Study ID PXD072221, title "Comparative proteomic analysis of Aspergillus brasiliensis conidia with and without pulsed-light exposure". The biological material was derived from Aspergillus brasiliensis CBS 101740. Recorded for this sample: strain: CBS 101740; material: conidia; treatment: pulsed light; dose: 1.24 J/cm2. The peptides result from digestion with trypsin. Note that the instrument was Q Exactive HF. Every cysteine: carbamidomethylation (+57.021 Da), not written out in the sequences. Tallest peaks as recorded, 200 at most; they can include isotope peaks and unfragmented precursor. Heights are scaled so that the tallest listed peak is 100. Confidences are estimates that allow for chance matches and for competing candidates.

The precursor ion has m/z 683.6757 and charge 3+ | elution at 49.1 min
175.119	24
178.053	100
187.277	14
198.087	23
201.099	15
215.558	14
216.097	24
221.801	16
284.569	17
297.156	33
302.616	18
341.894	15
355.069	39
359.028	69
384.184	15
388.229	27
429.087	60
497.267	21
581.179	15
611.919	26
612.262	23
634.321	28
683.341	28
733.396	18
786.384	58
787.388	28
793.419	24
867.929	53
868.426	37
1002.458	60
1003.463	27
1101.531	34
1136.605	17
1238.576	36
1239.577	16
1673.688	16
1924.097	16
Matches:
  QSVPATNIHVSEPWDVNR | 90%
PTMs: none
Molecular formula: C89H137N27O29
Precursor error: -1.1 ppm
Explained intensity: 49%
Backbone bonds with an ion: 8 of 17
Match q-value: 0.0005
Protein: Pyrroline-5-carboxylate reductase (ASPBRDRAFT_196747, A0A1L9UHY9)
Position in protein: 612-629
Taxon: Aspergillus brasiliensis
Peak identities: 175.119 y1; 198.087 b2-H2O; 216.097 b2; 297.156 b3-H2O; 384.184 int(PATN); 388.229 y3; 497.267 int(PATNI); 786.384 y6; 787.388 y6 isotope; 793.419 b8-H2O; 867.929 y15++; 868.426 y15++ isotope; 1002.458 y8; 1003.463 y8 isotope; 1101.531 y9; 1238.576 y10; 1239.577 y10 isotope